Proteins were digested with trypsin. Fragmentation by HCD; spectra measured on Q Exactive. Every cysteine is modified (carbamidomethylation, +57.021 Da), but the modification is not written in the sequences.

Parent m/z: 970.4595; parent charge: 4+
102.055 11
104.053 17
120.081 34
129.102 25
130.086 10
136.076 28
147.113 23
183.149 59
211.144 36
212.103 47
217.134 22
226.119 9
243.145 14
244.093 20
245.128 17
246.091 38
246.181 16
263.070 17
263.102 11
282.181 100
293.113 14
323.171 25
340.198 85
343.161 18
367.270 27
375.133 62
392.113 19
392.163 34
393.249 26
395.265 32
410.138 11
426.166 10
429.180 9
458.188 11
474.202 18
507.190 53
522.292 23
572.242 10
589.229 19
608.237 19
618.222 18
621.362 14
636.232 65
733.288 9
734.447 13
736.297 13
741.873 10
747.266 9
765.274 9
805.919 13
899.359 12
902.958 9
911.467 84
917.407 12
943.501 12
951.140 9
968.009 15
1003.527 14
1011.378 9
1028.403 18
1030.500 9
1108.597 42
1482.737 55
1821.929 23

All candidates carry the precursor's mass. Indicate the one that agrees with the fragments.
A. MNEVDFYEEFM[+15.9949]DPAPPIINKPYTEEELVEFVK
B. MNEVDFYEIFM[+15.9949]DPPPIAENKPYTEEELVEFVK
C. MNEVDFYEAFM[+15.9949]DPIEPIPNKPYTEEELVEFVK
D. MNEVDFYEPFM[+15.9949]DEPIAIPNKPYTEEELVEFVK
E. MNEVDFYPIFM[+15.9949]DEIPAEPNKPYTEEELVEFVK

D

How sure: firm, 99%
Fragment annotation: 102.055 = immonium E, 104.053 = immonium M, 120.081 = immonium F, 129.102 = y(1)-H2O, 130.086 = y(1)-NH3, 136.076 = immonium Y, 147.113 = y(1), 183.149 = internal PI-CO, 211.144 = internal PI, 212.103 = internal PN, 217.134 = internal PF-CO, 243.145 = internal NK, 244.093 = internal NE, 245.128 = internal PF, 246.091 = b(2), 246.181 = y(2), 263.070 = internal M[+15.9949]D, 263.102 = internal DF, 282.181 = internal PIA, 293.113 = internal YE, 340.198 = internal PNK, 343.161 = internal NEV, 375.133 = b(3), 392.113 = internal M[+15.9949]DE, 392.163 = internal PFM[+15.9949], 393.249 = y(3), 395.265 = internal PIAI, 410.138 = internal FM[+15.9949]D, 426.166 = internal DFY, 458.188 = internal NEVD, 474.202 = b(4), 507.190 = internal PFM[+15.9949]D, 522.292 = y(4), 589.229 = b(5), 621.362 = y(5), 636.232 = internal PFM[+15.9949]DE, 733.288 = internal PFM[+15.9949]DEP, 734.447 = y(6), 736.297 = b(6), 741.873 = y(12)++, 805.919 = y(13)++, 899.359 = b(7), 902.958 = y(15)-NH3++, 911.467 = y(15)++, 951.140 = y(24)+++, 968.009 = y(16)++, 1003.527 = y(17)++, 1011.378 = b(8)-NH3, 1028.403 = b(8), 1108.597 = y(19)++, 1482.737 = y(12), 1821.929 = y(15)